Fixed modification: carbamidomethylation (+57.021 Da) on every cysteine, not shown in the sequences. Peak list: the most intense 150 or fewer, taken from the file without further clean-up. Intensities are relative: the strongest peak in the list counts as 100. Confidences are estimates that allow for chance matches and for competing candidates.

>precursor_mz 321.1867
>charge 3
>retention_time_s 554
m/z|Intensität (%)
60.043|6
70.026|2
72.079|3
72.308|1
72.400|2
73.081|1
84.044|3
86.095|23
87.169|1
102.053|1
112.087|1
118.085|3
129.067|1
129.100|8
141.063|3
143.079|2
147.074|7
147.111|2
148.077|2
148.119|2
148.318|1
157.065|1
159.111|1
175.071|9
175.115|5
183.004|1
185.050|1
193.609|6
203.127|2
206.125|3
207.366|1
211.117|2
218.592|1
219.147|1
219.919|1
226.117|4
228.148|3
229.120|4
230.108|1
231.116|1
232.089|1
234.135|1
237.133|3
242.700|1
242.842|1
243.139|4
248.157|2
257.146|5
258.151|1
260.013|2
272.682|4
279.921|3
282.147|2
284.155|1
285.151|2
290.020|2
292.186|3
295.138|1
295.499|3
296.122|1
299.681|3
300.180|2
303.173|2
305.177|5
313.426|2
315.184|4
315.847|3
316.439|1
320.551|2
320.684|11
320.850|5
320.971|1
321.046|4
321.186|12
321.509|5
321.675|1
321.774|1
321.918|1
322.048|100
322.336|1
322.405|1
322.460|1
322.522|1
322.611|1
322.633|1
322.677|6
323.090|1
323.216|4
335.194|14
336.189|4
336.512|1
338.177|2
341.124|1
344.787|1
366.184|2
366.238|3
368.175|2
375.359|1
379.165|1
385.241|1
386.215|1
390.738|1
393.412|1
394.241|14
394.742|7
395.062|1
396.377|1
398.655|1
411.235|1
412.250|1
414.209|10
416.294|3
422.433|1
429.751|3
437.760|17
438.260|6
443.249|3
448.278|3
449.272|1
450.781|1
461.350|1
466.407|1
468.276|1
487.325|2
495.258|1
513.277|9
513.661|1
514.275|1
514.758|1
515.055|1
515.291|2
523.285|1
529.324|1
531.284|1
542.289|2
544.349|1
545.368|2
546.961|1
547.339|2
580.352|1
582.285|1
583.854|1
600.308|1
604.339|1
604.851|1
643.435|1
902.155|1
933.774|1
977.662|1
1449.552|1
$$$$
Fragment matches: y3 (416.294), y4 (487.325), y5 (544.349), y5++ (272.682), y6 (643.435), y8++ (394.241), y9++ (437.760), b2 (175.071), b3 (232.089), y8-H2O++ (385.241), a1 (60.043), a2 (147.074), p-H2O+++ (315.184), p+++ (321.186), imm V (72.079), imm L/I (86.095), imm R-NH3 (112.087), y8++ isotope (394.742), y9++ isotope (438.260)
Leading candidate: SSGSVGAIKR - 99%
Chemical formula: C39H72N14O14; Theoretical neutral mass: 960.5352 Da; Error: +3.1 ppm; Intensity explained: 25%; Bond coverage: 7 of 9; Residues the ladder does not order: I8-R10
Probable second peptide in the scan: ARGEVISTK, charge 3, m/z 320.85; its peaks: y1 (147.111), y3 (335.194), b4 (414.209), y4 (448.278), b5 (513.277)

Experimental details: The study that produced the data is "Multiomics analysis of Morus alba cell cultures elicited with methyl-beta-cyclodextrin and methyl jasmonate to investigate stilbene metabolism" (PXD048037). Sample origin: Morus alba. Sample details: material: suspension culture cells; extract: total protein, phenol extraction, tryptic digest. enzyme=trypsin. The peptide ions were fragmented by CID; the mass spectrometer was 6550 iFunnel Q-TOF LC/MS.